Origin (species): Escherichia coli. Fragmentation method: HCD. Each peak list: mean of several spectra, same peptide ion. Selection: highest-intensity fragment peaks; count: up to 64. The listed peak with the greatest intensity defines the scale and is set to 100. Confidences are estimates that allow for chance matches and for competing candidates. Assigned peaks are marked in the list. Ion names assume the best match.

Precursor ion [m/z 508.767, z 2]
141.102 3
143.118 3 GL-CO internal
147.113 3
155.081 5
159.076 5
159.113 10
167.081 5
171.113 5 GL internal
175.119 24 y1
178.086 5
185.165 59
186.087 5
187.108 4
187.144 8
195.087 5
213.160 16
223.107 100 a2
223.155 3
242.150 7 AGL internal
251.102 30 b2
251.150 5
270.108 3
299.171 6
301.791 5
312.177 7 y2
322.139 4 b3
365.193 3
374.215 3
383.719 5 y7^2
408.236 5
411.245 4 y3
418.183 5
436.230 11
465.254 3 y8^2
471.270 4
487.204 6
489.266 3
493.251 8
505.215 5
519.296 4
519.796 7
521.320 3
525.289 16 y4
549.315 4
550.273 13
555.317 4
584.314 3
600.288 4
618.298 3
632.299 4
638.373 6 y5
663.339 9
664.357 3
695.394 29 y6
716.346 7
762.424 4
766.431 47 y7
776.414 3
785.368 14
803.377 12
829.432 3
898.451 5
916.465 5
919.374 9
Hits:
1. SYAGLNVHR - secure, 99%
Chemical formula: C44H69N15O13
Matched intensity: 47%
Protein match: NADP-dependent 3-hydroxy acid dehydrogenase YdfG (ydfG, P39831)
Order taken from the database: none